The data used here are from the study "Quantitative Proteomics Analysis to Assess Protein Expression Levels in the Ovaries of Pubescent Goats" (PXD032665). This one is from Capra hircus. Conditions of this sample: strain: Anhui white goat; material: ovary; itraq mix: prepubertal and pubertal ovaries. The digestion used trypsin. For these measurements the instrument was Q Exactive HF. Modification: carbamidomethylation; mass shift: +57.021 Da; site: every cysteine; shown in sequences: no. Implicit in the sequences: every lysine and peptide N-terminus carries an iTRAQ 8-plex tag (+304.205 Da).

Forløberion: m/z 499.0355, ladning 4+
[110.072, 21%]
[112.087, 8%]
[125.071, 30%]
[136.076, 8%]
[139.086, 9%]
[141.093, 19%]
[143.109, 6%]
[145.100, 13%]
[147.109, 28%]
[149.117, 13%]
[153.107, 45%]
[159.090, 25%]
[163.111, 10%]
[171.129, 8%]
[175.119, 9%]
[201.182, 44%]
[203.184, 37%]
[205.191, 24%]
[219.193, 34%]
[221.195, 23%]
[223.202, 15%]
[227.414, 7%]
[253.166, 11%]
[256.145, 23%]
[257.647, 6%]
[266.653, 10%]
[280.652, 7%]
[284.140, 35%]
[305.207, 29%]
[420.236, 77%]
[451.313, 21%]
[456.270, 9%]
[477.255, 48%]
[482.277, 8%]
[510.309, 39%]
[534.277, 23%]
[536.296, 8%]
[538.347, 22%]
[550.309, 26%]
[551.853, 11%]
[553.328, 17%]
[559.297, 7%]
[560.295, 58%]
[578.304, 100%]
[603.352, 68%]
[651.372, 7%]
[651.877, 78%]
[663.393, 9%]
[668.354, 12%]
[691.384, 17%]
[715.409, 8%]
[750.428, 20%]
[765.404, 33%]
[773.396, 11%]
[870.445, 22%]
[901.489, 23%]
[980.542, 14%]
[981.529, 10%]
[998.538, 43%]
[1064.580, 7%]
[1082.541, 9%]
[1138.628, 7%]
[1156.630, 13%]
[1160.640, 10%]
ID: N(+0.98)GTLPWLRPDSK
Confidence: 99%
Alternative assignments: none
Modified residues: deamidation on N1; Mass error: -6.3 ppm; Bonds covered: 9 of 11; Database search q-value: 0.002; From protein: S-adenosylmethionine synthase (MAT2A, A0A8C2P7Q3); Precursor neutral mass: 1992.113 Da; Stretches of unproven order: L7-R8, P9-D10
Interpreted peaks: 112.087 is imm(R-NH3), 159.090 is imm(W), 420.236 is b1, 451.313 is y1, 456.270 is internal WLR, 477.255 is b2, 510.309 is y6++, 538.347 is y2, 550.309 is a3, 560.295 is b3-H2O, 578.304 is b3, 603.352 is y7++, 651.877 is y8++, 663.393 is a4, 691.384 is b4, 750.428 is y4, 765.404 is internal PWLRPD